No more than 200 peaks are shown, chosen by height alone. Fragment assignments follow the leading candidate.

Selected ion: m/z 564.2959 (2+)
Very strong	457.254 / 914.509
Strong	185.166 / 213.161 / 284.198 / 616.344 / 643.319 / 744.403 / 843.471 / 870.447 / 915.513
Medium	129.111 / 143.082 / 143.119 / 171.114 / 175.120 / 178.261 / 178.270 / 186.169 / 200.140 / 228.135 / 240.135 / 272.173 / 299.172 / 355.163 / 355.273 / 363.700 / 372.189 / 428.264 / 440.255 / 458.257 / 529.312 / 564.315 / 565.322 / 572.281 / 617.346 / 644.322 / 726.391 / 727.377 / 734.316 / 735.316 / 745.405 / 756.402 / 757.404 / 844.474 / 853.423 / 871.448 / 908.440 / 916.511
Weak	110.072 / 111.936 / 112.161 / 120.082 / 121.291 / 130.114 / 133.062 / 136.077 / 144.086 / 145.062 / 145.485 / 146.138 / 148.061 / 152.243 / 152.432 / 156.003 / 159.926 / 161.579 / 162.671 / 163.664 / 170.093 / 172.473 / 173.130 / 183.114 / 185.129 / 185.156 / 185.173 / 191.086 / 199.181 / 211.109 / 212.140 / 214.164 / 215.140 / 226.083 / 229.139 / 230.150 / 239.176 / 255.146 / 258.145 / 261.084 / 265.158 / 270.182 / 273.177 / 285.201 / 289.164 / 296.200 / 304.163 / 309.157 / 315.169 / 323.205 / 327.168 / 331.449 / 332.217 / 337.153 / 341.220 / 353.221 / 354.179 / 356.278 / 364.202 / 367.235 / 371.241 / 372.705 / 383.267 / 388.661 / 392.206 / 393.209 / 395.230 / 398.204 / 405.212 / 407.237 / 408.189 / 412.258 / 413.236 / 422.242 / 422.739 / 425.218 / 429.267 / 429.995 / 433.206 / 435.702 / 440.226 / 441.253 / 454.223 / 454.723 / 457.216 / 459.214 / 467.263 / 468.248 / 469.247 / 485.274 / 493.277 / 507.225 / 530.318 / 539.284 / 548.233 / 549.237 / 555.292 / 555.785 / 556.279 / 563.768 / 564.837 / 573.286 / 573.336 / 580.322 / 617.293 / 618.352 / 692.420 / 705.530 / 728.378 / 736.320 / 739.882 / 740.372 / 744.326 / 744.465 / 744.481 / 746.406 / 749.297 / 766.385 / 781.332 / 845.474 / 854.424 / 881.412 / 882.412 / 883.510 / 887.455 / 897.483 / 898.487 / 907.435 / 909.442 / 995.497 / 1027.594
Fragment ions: 175.120 is y1 +R, 289.164 is y2 +N, 457.254 is y4 +PA, 572.281 is y5 +D, 643.319 is y6 +A, 756.402 is y7 +L, 870.447 is y8 +N, 145.062 is b2 +GS, 258.145 is b3 +I, 372.189 is b4 +N, 485.274 is b5 +L, 440.226 is y4-NH3, 853.423 is y8-NH3, 240.135 is b3-H2O, 354.179 is b4-H2O, 355.163 is b4-NH3, 467.263 is b5-H2O, 468.248 is b5-NH3, 539.284 is b6-NH3, 230.150 is a3, 555.292 is precursor-H2O^2, 555.785 is precursor-NH3^2, 299.172 is internal NLA, 315.169 is internal SIN, 341.220 is internal INL, 412.258 is internal INLA, 458.257 is y4 isotope, 573.286 is y5 isotope, 644.322 is y6 isotope, 757.404 is y7 isotope, 854.424 is y8-NH3 isotope, 871.448 is y8 isotope
Suggested sequence: GSINLADPANR
Est. probability: 99%
Other candidates: nothing close
Mods: none
Intensity explained: 29%
Taxon: Rhizobium etli
Order not fixed by the main ion series: G1-S2, P8-A9
Looks chimeric with: VIAVQSTGVPR/2 at m/z 563.83, with 213.161 is b2, 272.173 is y2, 284.198 is b3, 371.241 is y3, 383.267 is b4, 428.264 is y4, 529.312 is y5, 616.344 is y6, 744.403 is y7, 843.471 is y8, 914.509 is y9, 1027.594 is y10

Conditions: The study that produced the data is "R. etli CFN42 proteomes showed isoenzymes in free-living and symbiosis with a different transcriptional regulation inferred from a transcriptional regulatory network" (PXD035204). Sample from Rhizobium etli CFN 42. Experimental condition: strain: CFN42; material: bacteroids from root nodules; setting: symbiosis with Phaseolus vulgaris; time: 18 days post-inoculation. The peptides come from proteins digested with trypsin. Recorded with HCD fragmentation (instrument: LTQ).